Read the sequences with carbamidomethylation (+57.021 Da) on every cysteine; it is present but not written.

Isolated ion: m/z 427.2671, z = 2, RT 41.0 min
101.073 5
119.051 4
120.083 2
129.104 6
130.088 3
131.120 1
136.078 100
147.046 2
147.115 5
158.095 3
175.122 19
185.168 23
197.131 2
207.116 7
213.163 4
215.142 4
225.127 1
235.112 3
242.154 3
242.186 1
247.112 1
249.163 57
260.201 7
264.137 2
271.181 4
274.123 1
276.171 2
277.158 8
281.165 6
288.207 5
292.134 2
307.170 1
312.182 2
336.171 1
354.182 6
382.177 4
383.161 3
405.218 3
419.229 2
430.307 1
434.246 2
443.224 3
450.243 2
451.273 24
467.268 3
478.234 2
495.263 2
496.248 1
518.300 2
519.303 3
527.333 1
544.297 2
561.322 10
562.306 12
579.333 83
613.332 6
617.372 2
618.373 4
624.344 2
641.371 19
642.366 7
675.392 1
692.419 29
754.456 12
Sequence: VLND[-18.0106]GILK
Assignment confidence: 40%
Other contenders: nothing close
Precursor neutral mass: 852.520 Da
Peak identities:
129.104: y1-H2O
130.088: y1-NH3
147.115: y1
185.168: a2
213.163: b2
260.201: y2
312.182: y6-H2O++
430.307: y4
624.344: y6-NH3
641.371: y6
754.456: y7

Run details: Sample details: material: bacterial cells; medium: meat simulation medium; time: exponential growth phase. Proteins were cut into peptides with trypsin. Instrument and fragmentation method: Q Exactive HF-X, HCD.